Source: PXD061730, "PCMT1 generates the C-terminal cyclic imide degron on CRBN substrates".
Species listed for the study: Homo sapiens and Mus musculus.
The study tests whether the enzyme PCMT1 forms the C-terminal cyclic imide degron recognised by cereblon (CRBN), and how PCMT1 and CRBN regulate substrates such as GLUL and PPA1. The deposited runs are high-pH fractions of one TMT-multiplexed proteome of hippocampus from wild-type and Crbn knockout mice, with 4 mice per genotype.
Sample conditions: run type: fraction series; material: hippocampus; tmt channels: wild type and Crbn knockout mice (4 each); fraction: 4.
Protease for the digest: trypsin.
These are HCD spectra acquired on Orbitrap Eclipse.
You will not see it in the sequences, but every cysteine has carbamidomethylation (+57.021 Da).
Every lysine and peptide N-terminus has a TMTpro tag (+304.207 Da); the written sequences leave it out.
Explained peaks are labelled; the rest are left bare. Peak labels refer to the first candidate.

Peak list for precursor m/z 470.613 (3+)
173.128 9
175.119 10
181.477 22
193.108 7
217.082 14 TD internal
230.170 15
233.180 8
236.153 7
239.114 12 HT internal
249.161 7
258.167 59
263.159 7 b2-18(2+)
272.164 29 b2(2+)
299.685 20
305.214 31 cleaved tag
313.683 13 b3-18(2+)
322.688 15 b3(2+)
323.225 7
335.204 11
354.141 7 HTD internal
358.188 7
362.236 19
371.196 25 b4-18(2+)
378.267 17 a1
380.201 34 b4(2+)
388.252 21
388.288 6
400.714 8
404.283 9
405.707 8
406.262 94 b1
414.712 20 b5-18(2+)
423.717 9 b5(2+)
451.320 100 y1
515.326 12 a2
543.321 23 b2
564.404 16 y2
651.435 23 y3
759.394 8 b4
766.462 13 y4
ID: THTDSIK (confidence 99%)
Theoretical neutral mass: 1408.8171 Da | Matched intensity: 67% | Bonds covered: 6 of 6 | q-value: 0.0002